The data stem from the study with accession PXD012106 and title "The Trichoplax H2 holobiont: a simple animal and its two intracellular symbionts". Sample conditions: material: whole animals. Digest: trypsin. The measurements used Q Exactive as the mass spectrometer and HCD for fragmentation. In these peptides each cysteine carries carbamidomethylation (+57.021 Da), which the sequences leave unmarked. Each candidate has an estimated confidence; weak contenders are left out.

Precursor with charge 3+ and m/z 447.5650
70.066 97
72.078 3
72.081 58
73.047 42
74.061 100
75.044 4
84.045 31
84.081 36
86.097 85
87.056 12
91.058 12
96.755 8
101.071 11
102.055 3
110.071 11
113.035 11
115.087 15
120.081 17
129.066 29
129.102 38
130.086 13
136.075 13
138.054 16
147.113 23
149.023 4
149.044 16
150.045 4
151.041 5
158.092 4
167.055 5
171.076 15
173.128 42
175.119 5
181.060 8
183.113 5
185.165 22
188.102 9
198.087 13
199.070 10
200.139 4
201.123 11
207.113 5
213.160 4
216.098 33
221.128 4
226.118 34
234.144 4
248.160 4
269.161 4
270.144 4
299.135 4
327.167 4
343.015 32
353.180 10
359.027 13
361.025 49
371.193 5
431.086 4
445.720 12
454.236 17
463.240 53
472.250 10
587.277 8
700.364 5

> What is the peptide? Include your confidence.
TNTVPQIDHSTK
How sure: 99%
Runners-up: none

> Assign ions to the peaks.
70.066: immonium P, 72.081: immonium V, 74.061: y1²⁺, 84.045: immonium Q-NH3, 84.081: immonium K-NH3, 86.097: immonium L/I, 87.056: immonium N, 101.071: immonium Q, 110.071: immonium H, 129.102: y1-H2O, 130.086: y1-NH3, 147.113: y1, 173.128: TV-CO internal, 183.113: TV-H2O internal, 188.102: a2, 198.087: b2-H2O, 199.070: b2-NH3, 201.123: TV internal, 216.098: b2, 226.118: PQ internal, 248.160: y2, 299.135: b3-H2O, 454.236: y4-H2O, 463.240: y8²⁺, 472.250: y4, 587.277: y5, 700.364: y6

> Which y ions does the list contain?
y1, y2, y4, y5, y6 and y8.

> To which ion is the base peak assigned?
It is y1²⁺ at m/z 74.061: the last residue (K), charge 2+.

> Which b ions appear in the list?
b2.